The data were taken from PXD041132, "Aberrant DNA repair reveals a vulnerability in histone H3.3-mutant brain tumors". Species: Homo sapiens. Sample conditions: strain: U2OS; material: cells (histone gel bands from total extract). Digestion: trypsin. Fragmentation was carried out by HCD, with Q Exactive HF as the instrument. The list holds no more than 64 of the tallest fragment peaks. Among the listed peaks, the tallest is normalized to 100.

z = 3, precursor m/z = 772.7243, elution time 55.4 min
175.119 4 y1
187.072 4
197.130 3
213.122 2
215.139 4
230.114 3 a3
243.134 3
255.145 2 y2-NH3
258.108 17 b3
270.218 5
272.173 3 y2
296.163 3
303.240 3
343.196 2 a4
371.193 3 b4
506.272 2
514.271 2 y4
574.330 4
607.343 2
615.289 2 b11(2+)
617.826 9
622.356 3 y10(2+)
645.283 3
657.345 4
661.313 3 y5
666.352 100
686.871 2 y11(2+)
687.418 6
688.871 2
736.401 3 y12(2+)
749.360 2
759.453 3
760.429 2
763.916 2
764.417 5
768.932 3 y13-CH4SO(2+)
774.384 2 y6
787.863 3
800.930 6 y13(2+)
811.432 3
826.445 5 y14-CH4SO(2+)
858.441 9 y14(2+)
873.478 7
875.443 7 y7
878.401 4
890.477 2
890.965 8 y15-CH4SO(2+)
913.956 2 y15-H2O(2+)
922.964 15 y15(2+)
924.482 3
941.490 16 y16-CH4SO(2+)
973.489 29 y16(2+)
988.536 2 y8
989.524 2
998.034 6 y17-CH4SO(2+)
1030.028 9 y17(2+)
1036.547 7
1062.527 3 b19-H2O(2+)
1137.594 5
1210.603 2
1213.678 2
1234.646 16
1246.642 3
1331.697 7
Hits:
- AGELTEDEVERVITIM[Oxidation]QNPR - 0.99
Calculated monoisotopic mass: 2315.1427 Da | Precursor mass error: +3.6 ppm | Bond coverage: 16 of 19 | Organism: Homo sapiens | Neutral mass: 2315.151 Da | Residues whose order the peaks leave open: A1-E3, Q17-N18